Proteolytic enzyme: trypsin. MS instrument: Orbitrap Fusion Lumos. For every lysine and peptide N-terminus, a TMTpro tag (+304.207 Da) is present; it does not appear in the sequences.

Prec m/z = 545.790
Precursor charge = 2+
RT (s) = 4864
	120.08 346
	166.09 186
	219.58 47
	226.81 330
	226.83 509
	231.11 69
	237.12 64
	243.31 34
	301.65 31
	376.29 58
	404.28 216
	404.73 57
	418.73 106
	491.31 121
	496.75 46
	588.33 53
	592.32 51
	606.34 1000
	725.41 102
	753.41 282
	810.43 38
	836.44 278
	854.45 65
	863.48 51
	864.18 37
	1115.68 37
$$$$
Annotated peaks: 606.34 is b3; 120.08 is imm(F); 753.41 is b4; 836.44 is b5-H2O; 404.28 is b1; 166.09 is y1; 491.31 is b2; 725.41 is a4; 854.45 is b5; 237.12 is y2; 376.29 is a1; 588.33 is b3-H2O
Rank 1: VSDFTAF (confident)
Mods: only the fixed ones
Chemical formula: C45[13C]7H76N8[15N]2O15
Calculated monoisotopic mass: 1089.5667 Da
Share of listed intensity explained: 66%
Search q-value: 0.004
Protein match: Phosphate import ATP-binding protein PstB (pstB, Q6MMH0)
Location: 216-222
Measured neutral mass: 1089.565 Da